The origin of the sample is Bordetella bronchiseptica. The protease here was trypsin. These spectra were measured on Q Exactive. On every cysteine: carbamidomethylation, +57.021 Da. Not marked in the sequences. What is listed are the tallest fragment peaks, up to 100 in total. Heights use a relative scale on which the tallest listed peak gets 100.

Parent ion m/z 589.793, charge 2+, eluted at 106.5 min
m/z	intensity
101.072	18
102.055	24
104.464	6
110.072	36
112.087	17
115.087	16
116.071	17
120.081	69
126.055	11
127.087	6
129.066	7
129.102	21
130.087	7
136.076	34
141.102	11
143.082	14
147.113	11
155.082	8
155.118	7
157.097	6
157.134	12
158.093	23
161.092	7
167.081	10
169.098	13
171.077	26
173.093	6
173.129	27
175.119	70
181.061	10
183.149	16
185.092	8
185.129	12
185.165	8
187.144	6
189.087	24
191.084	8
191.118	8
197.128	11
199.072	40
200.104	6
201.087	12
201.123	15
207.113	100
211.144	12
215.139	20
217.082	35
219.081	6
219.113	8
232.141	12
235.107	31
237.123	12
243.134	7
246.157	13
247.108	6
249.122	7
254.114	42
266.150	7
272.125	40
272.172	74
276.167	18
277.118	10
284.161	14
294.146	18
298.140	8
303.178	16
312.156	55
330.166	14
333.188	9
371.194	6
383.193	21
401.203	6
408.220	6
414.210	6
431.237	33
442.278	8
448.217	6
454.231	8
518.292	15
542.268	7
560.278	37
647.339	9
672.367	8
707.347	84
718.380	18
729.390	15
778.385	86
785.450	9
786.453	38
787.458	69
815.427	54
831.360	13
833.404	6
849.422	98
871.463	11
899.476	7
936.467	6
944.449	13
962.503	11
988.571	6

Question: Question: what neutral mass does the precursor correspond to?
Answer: 1177.571 Da, found by subtracting 1.00728 from the m/z and multiplying the difference by 2.

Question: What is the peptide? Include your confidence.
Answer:
1. ESIAAFEQAGR - 99%

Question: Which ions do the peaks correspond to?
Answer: y1 = 175.119 | y2 = 232.141 | y3 = 303.178 | y4 = 431.237 | y5 = 560.278 | y6 = 707.347 | y7 = 778.385 | y8 = 849.422 | y9 = 962.503 | b2 = 217.082 | b3 = 330.166 | b4 = 401.203 | y1-17 = 158.093 | y4-17 = 414.210 | y5-18 = 542.268 | b2-18 = 199.072 | b3-18 = 312.156 | b4-18 = 383.193 | b5-18 = 454.231 | a1 = 102.055 | a2 = 189.087 | int. AA-28 = 115.087 | int. AG = 129.066 | int. AA = 143.082 | int. IA-28 = 157.134 | int. SI-28 = 173.129 | int. IA = 185.129 | int. AF-28 = 191.118 | int. QA = 200.104 | int. SI = 201.123 | int. AF = 219.113 | int. FE-28 = 249.122 | int. FE = 277.118 | immonium Q = 101.072 | immonium R-17 = 112.087 | immonium F = 120.081

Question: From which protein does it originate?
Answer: YqeY-like protein (L490_2914, A0ABR4RCT2), residues 65 to 75.

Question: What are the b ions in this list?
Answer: b2, b3 and b4.

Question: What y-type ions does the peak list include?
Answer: y1, y2, y3, y4, y5, y6, y7, y8 and y9.